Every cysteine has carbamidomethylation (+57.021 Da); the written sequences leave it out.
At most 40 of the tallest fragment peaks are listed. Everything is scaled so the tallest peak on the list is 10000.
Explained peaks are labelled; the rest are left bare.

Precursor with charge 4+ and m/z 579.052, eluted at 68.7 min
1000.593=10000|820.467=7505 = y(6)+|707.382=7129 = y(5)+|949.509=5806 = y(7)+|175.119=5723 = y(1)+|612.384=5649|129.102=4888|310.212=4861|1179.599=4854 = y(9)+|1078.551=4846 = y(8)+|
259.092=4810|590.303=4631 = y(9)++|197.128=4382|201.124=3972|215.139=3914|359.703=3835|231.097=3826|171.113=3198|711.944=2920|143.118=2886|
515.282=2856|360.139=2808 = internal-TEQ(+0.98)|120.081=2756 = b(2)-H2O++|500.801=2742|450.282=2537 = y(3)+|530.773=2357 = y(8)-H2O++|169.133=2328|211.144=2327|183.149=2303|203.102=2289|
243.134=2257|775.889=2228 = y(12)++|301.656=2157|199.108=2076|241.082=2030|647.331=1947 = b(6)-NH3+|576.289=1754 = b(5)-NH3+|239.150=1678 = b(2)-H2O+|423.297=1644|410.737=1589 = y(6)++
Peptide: QKHAQAVEELTEQ(+0.98)LEQFKR
Assignment confidence: very likely, 90%
Modified residues: deamidation on Q13
Calculated mass: 2312.1761 Da
Intensity explained: 42%
Backbone bonds with an ion: 8 of 18
Organism: Homo sapiens
Precursor neutral mass: 2312.179 Da
Stretches of unproven order: Q1-V7, E8-L10, E15-Q16, F17-K18

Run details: The origin of the sample is Homo sapiens. Protein digestion was performed with trypsin. These are HCD spectra.